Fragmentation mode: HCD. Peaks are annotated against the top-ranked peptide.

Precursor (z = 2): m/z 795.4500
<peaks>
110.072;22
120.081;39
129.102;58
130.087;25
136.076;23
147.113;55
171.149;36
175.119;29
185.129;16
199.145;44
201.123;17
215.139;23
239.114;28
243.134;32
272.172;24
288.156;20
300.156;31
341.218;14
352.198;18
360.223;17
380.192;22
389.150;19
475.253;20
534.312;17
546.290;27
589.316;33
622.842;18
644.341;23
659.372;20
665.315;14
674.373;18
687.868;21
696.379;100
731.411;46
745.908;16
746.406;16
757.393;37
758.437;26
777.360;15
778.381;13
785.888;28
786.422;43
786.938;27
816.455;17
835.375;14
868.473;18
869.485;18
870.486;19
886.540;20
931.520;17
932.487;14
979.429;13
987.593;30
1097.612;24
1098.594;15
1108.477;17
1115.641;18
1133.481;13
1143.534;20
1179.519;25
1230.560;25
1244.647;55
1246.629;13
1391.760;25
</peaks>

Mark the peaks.
* 147.11 = y1
* 360.22 = y3
* 546.29 = y5
* 659.37 = y6
* 758.44 = y7
* 886.54 = y8
* 987.59 = y9
* 622.84 = y11^2
* 1391.76 = y12
* 696.38 = y12^2
* 745.91 = y13^2
* 199.15 = b2
* 475.25 = b4
* 931.52 = b8
* 1115.64 = b10
* 129.10 = y1-18
* 130.09 = y1-17
* 1097.61 = y10-18
* 1098.59 = y10-17
* 687.87 = y12-17^2
* 171.15 = a2
* 786.94 = precursor-17^2
* 300.16 = internal IAD
* 120.08 = F immonium
* 746.41 = y13^2 iso1

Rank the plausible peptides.
VVFEQTKVIADNVK
Est. probability: 99%
Next best: -

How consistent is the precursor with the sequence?
Referenced to the computed m/z of 795.4485, the error is +1.9 ppm.